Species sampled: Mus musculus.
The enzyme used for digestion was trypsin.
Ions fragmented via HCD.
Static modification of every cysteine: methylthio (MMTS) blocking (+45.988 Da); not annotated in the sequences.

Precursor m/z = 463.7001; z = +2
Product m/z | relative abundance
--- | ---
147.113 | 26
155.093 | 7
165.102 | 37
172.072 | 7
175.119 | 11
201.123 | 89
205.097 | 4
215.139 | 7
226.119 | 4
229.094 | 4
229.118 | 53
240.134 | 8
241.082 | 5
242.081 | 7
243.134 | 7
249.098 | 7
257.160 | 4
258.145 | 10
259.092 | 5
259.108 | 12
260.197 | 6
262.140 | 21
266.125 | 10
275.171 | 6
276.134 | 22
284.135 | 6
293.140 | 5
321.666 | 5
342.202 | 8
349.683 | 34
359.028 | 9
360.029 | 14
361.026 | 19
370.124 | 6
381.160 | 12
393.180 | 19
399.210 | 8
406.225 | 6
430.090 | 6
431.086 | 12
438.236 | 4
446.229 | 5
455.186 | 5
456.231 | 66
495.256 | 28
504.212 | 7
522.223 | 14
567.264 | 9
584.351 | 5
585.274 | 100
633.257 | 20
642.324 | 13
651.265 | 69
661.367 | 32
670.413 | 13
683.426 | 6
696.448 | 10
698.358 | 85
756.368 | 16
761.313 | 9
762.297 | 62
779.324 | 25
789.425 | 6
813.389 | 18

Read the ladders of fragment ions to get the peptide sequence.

Precursor at m/z 463.7001 and 2+, hence neutral mass 925.386 Da.

y ladder as read from the C-terminus, with water plus a proton (19.018) as the base:
y1 147.113: +128.095 = K
y2 262.140: +115.027 = D
y3 393.180: +131.040 = M
y4 522.223: +129.043 = E
y5 651.265: +129.042 = E
y6 779.324: +128.059 = Q
Difference between MH+ and the last y ion: 147.07 = F

The matched sequence, FQEEMDK, has a theoretical mass of 925.385 Da.

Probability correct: 0.99
What each peak is: 147.113 [y1] | 262.140 [y2] | 393.180 [y3] | 522.223 [y4] | 651.265 [y5] | 779.324 [y6] | 276.134 [b2] | 504.212 [y4-H2O] | 633.257 [y5-H2O] | 761.313 [y6-H2O] | 762.297 [y6-NH3] | 381.160 [y6-H2O²⁺] | 259.108 [b2-NH3] | 455.186 [precursor-NH3²⁺]
Probably mixed in: GGGGGFGYQK (2+), giving 172.072 [b3] | 229.094 [b4] | 275.171 [y2] | 438.236 [y3] | 495.256 [y4] | 642.324 [y5] | 756.368 [y7] | 813.389 [y8]